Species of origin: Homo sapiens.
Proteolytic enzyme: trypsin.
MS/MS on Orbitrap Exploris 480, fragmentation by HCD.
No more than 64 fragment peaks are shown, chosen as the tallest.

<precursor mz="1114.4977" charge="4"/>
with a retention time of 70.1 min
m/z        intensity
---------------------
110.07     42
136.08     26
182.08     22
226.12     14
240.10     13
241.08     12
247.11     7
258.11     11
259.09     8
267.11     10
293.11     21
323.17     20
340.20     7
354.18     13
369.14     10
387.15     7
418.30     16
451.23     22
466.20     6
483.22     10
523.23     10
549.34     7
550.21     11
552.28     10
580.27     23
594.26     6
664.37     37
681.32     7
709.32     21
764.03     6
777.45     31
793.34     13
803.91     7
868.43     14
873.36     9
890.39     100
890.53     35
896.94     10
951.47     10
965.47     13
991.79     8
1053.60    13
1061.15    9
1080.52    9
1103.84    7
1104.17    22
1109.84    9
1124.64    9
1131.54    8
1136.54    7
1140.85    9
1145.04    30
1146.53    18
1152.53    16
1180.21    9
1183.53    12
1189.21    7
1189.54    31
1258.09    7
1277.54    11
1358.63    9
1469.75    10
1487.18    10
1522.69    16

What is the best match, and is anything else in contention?
- [TMTpro]-LMDILYASEEHEGHTEEPEAEEQAHEQQPPQQEEY: 0.99

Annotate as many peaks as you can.
immonium H = 110.07 | immonium Y = 136.08 | y1 = 182.08 | internal-QP = 226.12 | internal-EQ-H2O = 240.10 | internal-EE-H2O = 241.08 | internal-EQ = 258.11 | internal-EE = 259.09 | internal-EH = 267.11 | y2-H2O = 293.11 | internal-QPP = 323.17 | internal-QQP = 354.18 | internal-EEQ-H2O = 369.14 | internal-EEQ = 387.15 | b1 = 418.30 | internal-QQPP = 451.23 | internal-EQQP = 483.22 | internal-HEQQ = 523.23 | b2 = 549.34 | y4-H2O = 550.21 | internal-PPQQE = 580.27 | b3 = 664.37 | internal-PPQQEE = 709.32 | b4 = 777.45 | y6 = 793.34 | b11++ = 803.91 | b12++ = 868.43 | y7-NH3 = 873.36 | y7 = 890.39 | b5 = 890.53 | b13++ = 896.94 | b14++ = 965.47 | b6 = 1053.60 | b16++ = 1080.52 | b26+++ = 1103.84 | b26+++ isotope = 1104.17 | b7 = 1124.64 | b17++ = 1145.04 | b28+++ = 1189.21 | b19++ = 1258.09 | b10 = 1469.75

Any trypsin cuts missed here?
None were missed.

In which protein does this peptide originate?
Microtubule-associated protein RP/EB family member 2 (MAPRE2, Q15555), residues 293 to 327.

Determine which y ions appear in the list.
y1, y6 and y7.